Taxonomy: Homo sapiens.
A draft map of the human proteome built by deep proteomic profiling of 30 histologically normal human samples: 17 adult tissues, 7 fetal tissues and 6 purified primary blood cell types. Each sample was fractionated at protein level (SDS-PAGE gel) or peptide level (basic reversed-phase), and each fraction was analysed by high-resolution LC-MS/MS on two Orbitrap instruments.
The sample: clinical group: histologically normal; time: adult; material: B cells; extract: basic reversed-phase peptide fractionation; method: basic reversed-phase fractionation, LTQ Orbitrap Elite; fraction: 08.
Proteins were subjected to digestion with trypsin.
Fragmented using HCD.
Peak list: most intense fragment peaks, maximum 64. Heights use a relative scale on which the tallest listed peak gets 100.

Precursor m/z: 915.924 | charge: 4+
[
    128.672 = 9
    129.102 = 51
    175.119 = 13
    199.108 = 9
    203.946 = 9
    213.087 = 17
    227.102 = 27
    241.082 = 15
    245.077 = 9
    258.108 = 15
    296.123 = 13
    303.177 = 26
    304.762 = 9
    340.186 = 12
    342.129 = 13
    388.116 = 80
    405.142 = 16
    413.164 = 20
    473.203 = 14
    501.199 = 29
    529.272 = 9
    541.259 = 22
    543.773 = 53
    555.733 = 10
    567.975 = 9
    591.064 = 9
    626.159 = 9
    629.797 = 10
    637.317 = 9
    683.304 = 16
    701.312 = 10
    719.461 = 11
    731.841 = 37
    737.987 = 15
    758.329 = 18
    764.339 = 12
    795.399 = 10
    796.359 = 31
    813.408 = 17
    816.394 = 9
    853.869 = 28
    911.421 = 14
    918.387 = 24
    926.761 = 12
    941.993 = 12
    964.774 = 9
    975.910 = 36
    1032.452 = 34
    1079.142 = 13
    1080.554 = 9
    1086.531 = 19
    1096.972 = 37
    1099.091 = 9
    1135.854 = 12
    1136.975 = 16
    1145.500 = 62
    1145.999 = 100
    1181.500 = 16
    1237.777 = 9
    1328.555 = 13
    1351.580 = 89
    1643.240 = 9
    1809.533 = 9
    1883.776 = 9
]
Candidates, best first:
1. (+43.01)-Q(+0.98)EMLLSLKPSEAPELDEDEGFGDWSQRPEQR (70%)
2. (+43.01)-QEMLLSLKPSEAPELDEDEGFGDWSQRPEQR selected as M+1 (15%)
A deamidated peptide is hard to tell from a heavier isotope of the unmodified one.
Protein match: Lymphocyte-specific protein 1 (LSP1, P33241)
Residues: 61-91
Precursor neutral mass: 3659.667 Da
Fragment ions for the leading candidate:
1145.999  y19^2+i
1145.500  y19^2
543.773  y8^2
1096.972  y18^2
731.841  y12^2
975.910  y16^2
1032.452  y17^2
796.359  y13^2
853.869  y14^2
303.177  y2
1086.531  y8
405.142  a3
911.421  precursor-18^4
175.119  y1
340.186  internal-PEL
629.797  y10^2
529.272  y4